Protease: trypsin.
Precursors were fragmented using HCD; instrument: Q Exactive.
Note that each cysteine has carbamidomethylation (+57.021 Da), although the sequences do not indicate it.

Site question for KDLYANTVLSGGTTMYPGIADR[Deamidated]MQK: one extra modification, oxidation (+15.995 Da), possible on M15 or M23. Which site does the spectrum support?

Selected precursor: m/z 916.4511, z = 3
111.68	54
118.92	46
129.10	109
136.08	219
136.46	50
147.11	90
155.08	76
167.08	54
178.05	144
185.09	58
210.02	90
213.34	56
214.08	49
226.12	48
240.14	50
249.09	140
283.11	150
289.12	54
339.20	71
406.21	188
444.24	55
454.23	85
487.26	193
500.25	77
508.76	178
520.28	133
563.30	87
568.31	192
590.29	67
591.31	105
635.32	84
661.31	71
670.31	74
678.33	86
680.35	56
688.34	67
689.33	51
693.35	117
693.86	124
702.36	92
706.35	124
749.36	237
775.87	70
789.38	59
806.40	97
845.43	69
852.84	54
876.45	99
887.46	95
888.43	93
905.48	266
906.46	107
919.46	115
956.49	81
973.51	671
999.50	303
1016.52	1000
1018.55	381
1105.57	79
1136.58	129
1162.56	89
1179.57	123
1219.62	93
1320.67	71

A fit to y3 at 406.21, y6 at 749.36 and y9 at 1016.52 is obtained with M15 and not with M23. KDLYANTVLSGGTTM[Oxidation]YPGIADR[Deamidated]MQK, with M15 as the site.

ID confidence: 0.90
Ions assigned:
129.10 → y1-H2O
136.08 → imm Y
147.11 → y1
155.08 → int(PG)
226.12 → b2-H2O
249.09 → int(TM[Oxidation])
339.20 → b3-H2O
406.21 → y3
444.24 → b8-H2O++
454.23 → int(PGIAD)
500.25 → y9-NH3++
508.76 → y9++
520.28 → b4
563.30 → y4
590.29 → y10++
591.31 → b5
661.31 → y5-NH3
678.33 → y5
688.34 → b6-NH3
702.36 → b14-H2O++
749.36 → y6
775.87 → b15-H2O++
789.38 → b7-NH3
806.40 → b7
845.43 → y7-NH3
887.46 → b8-H2O
888.43 → b8-NH3
905.48 → b8
919.46 → y8
999.50 → y9-NH3
1016.52 → y9
1018.55 → b9
1105.57 → b10
1162.56 → y10-NH3
1179.57 → y10
1219.62 → b12
1320.67 → b13